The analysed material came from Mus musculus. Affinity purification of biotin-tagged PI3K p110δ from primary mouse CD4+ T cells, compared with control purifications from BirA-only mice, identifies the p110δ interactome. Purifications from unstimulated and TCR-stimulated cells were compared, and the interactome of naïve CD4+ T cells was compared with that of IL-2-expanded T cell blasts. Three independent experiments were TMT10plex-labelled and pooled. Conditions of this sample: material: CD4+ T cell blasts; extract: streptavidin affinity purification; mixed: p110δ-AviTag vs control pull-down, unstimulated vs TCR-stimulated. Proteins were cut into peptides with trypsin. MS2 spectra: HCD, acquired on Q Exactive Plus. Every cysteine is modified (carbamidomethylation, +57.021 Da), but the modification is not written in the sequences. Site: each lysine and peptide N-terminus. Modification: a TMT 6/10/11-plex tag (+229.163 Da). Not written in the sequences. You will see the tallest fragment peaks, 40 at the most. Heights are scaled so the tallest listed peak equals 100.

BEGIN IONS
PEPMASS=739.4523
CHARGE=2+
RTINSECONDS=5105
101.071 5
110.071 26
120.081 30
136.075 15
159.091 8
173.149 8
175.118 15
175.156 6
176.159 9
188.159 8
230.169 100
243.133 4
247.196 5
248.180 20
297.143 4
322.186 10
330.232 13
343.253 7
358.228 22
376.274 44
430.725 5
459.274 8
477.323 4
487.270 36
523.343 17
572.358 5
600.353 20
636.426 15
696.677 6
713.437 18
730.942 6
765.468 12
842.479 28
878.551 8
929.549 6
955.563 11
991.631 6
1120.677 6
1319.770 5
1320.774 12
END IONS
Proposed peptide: QELLELFK (near certain, 99%)
Modified residues: only the fixed ones | Share of listed intensity explained: 70% | Protein: Large subunit GTPase 1 homolog (Lsg1, Q3UM18) | Protein's organism: Mus musculus | Neutral mass: 1476.890 Da | Residues whose order the peaks leave open: none
Annotated peaks: 101.071 (immonium Q) | 120.081 (immonium F) | 230.169 (whole tag) | 243.133 (EL internal) | 330.232 (a1) | 358.228 (b1) | 376.274 (y1) | 459.274 (a2) | 487.270 (b2) | 523.343 (y2) | 572.358 (a3) | 600.353 (b3) | 636.426 (y3) | 713.437 (b4) | 730.942 (p-NH3^2+) | 765.468 (y4) | 842.479 (b5) | 878.551 (y5) | 955.563 (b6) | 991.631 (y6) | 1120.677 (y7)